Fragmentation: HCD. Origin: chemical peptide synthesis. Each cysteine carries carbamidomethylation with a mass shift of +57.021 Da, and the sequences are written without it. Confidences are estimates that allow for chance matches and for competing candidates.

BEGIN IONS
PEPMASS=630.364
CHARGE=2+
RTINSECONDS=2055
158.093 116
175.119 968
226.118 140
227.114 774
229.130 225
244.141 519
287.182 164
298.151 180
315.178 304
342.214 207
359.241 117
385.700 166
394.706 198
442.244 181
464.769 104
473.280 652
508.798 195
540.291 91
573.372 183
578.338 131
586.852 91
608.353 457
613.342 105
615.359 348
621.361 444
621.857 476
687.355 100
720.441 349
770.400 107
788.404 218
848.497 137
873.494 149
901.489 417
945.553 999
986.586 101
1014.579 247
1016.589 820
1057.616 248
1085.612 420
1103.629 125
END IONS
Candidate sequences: {"SRAPQFTILAR": 0.99}
Mods: none; Elemental formula: C56H94N18O15; Bonds covered: 10 of 10; Observed mass: 1258.713 Da
Peaks accounted for:
mz,ion
158.093,y1-NH3+
175.119,y1+
226.118,int(PQ)
227.114,b2-NH3+
229.130,y2-NH3+
244.141,b2+
287.182,a3+
298.151,b3-NH3+
315.178,b3+
342.214,y3-NH3+
359.241,y3+
385.700,b7-H2O++
394.706,b7++
442.244,b8-H2O++
464.769,y8-NH3++
473.280,y8++
508.798,y9++
540.291,b5+
573.372,y5+
578.338,y10-NH3++
586.852,y10++
621.361,prec-H2O++
621.857,prec-NH3++
687.355,b6+
720.441,y6+
770.400,b7-H2O+
788.404,b7+
848.497,y7+
873.494,a8+
901.489,b8+
945.553,y8+
986.586,a9+
1014.579,b9+
1016.589,y9+
1057.616,a10+
1085.612,b10+